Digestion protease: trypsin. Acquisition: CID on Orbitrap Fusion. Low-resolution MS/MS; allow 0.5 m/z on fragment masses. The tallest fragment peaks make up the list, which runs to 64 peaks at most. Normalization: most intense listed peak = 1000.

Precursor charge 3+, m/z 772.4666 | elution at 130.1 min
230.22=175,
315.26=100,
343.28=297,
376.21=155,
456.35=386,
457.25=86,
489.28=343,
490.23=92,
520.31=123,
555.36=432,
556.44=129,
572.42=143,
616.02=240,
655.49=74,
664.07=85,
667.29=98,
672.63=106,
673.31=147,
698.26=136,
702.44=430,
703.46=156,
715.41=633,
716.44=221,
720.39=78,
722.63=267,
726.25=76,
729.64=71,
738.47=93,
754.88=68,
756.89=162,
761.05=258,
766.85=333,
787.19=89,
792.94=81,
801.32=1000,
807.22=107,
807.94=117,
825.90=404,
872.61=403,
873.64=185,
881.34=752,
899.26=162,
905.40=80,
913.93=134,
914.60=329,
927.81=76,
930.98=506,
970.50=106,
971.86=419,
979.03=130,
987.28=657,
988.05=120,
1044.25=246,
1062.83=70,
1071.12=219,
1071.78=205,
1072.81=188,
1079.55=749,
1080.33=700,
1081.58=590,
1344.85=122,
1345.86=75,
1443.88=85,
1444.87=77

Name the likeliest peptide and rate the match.
[+229.1629]-LLVFAVVNSAK[+229.1629]PELSNR
Certainty: 99%

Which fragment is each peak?
* 315.26 = a1+
* 343.28 = b1+
* 376.21 = y3+
* 456.35 = b2+
* 457.25 = b2+ isotope
* 489.28 = y4+
* 490.23 = y4+ isotope
* 555.36 = b3+
* 556.44 = b3+ isotope
* 572.42 = y8++
* 616.02 = y9++
* 664.07 = y10-H2O++
* 673.31 = y10++
* 702.44 = b4+
* 703.46 = b4+ isotope
* 715.41 = y6+
* 716.44 = y6+ isotope
* 722.63 = y11++
* 766.85 = prec-H2O+++
* 801.32 = b11++
* 807.94 = y13++
* 872.61 = b6+
* 873.64 = b6+ isotope
* 881.34 = y14++
* 913.93 = b13++
* 930.98 = y15++
* 970.50 = b14++
* 987.28 = y16++
* 1071.12 = b16++
* 1344.85 = y10+
* 1345.86 = y10+ isotope
* 1443.88 = y11+
* 1444.87 = y11+ isotope

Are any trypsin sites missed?
No, none.

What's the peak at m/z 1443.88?
The peak at m/z 1443.88 comes from y11+, that is, the last 11 residues (VNSAKPELSNR), charge 1+.

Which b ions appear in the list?
b1, b2, b3, b4, b6, b11, b13, b14 and b16.

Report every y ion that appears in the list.
y3, y4, y6, y8, y9, y10, y11, y13, y14, y15 and y16.